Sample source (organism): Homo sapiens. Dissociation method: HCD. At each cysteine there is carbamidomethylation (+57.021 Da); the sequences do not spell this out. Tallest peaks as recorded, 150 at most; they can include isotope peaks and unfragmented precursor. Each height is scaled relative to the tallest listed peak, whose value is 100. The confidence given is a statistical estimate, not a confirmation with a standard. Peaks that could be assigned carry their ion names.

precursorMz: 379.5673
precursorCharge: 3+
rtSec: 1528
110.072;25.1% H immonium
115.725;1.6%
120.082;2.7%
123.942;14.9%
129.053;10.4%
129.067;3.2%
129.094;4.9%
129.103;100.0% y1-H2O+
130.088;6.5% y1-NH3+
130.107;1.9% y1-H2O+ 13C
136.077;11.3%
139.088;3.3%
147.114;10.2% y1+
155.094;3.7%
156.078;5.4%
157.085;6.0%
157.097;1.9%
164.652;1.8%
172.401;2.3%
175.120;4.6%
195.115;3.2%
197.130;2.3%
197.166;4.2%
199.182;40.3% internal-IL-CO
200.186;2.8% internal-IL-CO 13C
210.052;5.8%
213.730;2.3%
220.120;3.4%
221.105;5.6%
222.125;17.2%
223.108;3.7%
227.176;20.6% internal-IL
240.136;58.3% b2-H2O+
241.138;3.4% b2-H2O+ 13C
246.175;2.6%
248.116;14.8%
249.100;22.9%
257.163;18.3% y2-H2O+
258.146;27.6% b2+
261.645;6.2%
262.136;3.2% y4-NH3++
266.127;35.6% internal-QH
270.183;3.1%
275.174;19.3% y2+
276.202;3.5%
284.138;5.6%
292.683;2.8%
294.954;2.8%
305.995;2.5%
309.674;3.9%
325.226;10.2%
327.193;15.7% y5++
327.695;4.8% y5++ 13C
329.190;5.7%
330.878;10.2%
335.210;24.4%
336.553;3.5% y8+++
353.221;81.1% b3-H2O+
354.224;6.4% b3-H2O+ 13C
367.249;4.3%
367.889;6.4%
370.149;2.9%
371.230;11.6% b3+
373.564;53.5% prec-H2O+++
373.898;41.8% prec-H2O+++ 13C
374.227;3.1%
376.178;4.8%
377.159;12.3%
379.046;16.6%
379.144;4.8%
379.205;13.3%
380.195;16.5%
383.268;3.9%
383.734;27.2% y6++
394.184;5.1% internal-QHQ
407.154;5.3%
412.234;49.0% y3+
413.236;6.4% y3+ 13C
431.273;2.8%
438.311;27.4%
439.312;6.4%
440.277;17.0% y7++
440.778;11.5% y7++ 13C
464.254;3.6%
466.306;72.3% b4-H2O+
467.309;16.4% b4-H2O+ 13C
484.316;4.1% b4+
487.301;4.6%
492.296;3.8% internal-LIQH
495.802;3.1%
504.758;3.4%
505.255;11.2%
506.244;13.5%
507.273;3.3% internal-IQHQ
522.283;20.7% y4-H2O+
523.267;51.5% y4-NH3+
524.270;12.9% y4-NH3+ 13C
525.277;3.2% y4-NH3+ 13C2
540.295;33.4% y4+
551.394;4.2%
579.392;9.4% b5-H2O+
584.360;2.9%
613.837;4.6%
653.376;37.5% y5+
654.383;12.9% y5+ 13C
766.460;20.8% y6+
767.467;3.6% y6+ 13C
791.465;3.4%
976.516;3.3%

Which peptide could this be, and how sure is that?
EKILIQHQK
Reliability: 99%
Runners-up: -